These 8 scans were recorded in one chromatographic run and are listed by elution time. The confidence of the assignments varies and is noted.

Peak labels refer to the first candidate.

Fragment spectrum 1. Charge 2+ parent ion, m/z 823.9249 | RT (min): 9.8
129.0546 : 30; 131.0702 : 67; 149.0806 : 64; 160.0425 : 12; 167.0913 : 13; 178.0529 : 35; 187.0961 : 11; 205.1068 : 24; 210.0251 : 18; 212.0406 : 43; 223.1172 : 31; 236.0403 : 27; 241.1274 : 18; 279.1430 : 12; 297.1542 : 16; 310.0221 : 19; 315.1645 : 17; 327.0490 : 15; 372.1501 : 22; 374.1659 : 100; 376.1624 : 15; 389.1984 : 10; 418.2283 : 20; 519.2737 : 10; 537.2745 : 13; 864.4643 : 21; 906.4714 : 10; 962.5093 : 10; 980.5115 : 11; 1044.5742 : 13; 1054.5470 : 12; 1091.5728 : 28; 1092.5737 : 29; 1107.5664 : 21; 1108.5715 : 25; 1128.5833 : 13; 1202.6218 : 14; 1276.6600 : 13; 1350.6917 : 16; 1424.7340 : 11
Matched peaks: no assignments
Possible sequences: unassigned

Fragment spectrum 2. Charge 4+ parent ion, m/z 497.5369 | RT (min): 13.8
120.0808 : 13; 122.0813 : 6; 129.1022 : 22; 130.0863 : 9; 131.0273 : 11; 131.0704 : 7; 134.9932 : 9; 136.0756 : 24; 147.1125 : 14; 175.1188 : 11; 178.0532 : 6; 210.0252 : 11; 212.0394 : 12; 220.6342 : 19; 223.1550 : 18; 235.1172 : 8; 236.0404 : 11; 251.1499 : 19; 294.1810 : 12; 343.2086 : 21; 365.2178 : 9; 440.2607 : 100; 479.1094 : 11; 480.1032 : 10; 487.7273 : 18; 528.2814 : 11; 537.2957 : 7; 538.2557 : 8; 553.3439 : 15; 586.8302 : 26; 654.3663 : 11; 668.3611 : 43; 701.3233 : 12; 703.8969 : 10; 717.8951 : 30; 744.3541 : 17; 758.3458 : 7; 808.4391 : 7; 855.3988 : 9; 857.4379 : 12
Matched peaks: y1 +R 175.1188, y3 +PA 343.2086, y4 +P 440.2607, y4 2+ 220.6342, y5 +L 553.3439, b7 808.4391, b10 2+ +PPA 537.2957, b11 2+ +V 586.8302, b12 2+ +Y 668.3611, b13 2+ +V 717.8951, int. HP 235.1172, int. PPAV 365.2178, int. PPAVY 528.2814, imm. Y 136.0756
Possible sequences:
  SREVAKHPPAVYVLPPAR (90%)

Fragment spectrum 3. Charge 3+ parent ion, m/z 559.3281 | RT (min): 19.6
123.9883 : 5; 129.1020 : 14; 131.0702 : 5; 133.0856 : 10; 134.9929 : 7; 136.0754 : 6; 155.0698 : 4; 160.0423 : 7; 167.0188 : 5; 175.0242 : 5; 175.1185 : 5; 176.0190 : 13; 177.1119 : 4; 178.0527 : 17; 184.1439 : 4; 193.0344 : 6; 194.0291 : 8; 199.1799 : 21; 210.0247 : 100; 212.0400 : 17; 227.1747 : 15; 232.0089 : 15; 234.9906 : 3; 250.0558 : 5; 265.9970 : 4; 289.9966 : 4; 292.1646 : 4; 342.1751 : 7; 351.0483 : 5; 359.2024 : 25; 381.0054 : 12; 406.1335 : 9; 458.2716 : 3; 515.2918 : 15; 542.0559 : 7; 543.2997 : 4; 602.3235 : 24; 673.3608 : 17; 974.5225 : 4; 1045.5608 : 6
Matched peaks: y1 +R 175.1185, y3 +PS 359.2024, y4 +V 458.2716, y5 +G 515.2918, y6 +S 602.3235, y7 +A 673.3608, y10 +STL 974.5225, y11 +A 1045.5608, b2 +LL 227.1747, y3-NH3 342.1751, a2 199.1799, imm. Y 136.0754
Possible sequences:
  LLIYKASTLASGVPSR (99%)

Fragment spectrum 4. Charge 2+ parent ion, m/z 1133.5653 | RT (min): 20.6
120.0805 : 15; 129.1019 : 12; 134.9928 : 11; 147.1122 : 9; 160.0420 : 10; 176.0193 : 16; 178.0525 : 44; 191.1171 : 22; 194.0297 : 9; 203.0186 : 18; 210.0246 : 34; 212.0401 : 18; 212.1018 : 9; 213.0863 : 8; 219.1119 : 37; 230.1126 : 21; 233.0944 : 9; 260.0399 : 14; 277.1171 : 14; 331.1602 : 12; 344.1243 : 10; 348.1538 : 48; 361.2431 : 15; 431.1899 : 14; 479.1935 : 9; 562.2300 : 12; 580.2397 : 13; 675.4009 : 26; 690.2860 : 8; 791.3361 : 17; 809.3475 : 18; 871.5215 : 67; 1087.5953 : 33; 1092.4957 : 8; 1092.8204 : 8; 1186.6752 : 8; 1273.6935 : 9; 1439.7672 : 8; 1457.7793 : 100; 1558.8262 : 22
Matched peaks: no assignments
Possible sequences: unknown

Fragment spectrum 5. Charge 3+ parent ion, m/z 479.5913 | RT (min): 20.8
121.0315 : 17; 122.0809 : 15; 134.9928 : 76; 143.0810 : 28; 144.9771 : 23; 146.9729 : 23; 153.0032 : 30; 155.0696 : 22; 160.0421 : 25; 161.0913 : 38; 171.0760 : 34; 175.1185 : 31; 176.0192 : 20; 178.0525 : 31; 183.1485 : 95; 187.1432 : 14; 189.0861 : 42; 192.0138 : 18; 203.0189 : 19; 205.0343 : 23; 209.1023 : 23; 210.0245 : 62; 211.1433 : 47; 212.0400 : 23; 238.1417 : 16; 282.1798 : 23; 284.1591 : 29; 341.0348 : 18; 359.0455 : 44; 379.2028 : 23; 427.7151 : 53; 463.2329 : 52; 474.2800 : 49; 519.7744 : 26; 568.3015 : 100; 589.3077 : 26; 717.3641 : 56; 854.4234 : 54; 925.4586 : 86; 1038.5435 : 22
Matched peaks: y1 +R 175.1185, y7 925.4586, y7 2+ 463.2329, y8 +I 1038.5435, y8 2+ 519.7744, y9 2+ +P 568.3015, y9 3+ 379.2028, b2 +TS 189.0861, b2-H2O 171.0760, b3-H2O 284.1591, a2 161.0913
Possible sequences:
  TSIPIKAIC[Carbamidomethyl]DYR (80%)
  TSIPIAKIC[Carbamidomethyl]DYR (10%)
Two adjacent residues could be the other way round.

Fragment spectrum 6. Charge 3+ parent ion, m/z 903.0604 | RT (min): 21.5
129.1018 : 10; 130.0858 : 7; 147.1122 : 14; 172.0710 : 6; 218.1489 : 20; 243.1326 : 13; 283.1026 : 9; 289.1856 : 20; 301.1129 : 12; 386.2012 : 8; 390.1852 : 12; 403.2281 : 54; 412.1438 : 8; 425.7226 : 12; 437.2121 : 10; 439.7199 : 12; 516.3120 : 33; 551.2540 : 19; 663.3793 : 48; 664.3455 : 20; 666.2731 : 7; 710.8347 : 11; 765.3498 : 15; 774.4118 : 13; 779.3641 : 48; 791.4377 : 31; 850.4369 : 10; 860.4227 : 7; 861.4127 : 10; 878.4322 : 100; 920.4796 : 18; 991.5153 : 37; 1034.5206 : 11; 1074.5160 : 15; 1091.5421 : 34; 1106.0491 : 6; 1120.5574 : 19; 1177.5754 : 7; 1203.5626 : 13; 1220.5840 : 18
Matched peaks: no assignments
Possible sequences: no peptide assigned

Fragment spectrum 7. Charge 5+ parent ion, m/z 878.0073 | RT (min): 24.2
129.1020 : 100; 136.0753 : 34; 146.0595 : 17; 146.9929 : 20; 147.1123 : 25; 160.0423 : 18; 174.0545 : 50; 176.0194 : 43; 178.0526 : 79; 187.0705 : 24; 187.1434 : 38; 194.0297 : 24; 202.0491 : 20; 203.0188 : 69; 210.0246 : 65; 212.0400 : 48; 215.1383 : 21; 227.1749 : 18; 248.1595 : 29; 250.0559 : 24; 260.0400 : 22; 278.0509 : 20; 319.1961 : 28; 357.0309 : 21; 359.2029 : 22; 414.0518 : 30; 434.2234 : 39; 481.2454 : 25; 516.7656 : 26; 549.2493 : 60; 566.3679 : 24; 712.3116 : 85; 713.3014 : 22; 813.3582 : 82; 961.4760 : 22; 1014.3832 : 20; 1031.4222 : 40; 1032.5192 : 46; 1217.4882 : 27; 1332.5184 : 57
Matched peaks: no assignments
Possible sequences: no peptide assigned

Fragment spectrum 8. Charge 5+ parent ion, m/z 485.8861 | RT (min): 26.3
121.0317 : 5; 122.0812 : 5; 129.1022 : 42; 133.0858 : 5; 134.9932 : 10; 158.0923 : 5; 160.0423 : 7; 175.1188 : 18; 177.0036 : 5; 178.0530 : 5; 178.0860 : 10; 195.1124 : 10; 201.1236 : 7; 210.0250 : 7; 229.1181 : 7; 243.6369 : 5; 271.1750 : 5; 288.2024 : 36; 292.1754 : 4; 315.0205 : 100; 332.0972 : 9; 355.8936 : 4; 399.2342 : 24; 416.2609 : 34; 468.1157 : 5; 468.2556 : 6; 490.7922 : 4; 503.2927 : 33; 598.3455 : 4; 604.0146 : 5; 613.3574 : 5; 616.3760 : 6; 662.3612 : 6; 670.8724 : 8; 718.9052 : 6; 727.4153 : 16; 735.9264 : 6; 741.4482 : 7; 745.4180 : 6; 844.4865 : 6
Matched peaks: y1 +R 175.1188, y2 +L 288.2024, y14 2+ 844.4865, b9 2+ 490.7922, y1-NH3 158.0923, y2-NH3 271.1750
Possible sequences:
  KPLTNIAEILEKVDSLM[Oxidation]ILLR (60%)

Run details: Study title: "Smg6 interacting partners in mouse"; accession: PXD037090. Sample organism: Mus musculus. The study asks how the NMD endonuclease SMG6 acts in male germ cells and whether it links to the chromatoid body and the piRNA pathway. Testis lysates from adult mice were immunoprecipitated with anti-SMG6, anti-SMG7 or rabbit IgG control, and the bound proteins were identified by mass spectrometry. Sample conditions: material: testis lysate; treatment: control immunoprecipitation with rabbit IgG. Proteins were cut into peptides with trypsin. The instrument in this experiment was LTQ Orbitrap Elite; ions were fragmented by HCD.